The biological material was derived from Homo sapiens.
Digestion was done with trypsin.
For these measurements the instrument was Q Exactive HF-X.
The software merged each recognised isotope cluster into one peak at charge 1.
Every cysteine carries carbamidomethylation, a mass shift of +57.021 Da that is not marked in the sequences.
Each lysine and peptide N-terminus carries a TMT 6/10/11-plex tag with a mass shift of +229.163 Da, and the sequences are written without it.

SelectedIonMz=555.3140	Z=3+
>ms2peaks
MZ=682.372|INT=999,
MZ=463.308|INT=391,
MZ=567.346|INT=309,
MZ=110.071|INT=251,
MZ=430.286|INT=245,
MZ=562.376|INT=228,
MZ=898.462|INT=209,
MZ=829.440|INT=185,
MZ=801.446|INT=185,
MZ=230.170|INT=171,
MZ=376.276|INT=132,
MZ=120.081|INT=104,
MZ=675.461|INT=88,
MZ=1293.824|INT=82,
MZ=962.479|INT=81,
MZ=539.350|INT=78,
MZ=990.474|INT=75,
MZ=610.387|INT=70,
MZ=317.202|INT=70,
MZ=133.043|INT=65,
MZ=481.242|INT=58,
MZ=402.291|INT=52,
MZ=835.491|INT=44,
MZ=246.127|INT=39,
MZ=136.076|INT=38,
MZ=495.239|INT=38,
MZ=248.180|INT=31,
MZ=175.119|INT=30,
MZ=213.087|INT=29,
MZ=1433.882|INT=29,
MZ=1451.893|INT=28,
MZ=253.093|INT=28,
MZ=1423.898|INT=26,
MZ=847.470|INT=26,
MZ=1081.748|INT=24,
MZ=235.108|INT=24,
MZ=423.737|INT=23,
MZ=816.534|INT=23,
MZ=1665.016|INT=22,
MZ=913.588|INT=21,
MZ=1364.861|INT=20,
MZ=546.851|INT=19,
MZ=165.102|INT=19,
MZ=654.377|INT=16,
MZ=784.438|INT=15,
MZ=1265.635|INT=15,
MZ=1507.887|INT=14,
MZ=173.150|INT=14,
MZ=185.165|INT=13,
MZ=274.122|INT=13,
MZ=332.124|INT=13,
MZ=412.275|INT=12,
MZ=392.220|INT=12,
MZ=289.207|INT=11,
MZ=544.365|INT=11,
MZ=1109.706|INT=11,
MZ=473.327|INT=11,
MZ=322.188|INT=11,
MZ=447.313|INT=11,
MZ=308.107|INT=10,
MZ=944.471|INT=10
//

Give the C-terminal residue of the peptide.
Lysine, i.e. K.

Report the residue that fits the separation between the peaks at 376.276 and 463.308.
Gap: 87.032 | Match: serine (S) | Residue mass: 87.032

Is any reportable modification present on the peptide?
None.

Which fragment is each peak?
y1+: 376.276
y2+: 463.308
y3+: 562.376
y4+: 675.461
y5+: 835.491
b1+: 317.202
b2+: 430.286
b3+: 567.346
b4+: 682.372
b5+: 829.440
b6++: 495.239
y3-H2O+: 544.365
b2-H2O+: 412.275
a1+: 289.207
a2+: 402.291
a3+: 539.350
a4+: 654.377
a5+: 801.446
int. CL-CO: 246.127
int. HD: 253.093
int. CL: 274.122
int. FC: 308.107
Imm-H: 110.071
Imm-F: 120.081
Imm-C(cam): 133.043
tag ion: 230.170

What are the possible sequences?
#1 SIHDFCLVSK, 99%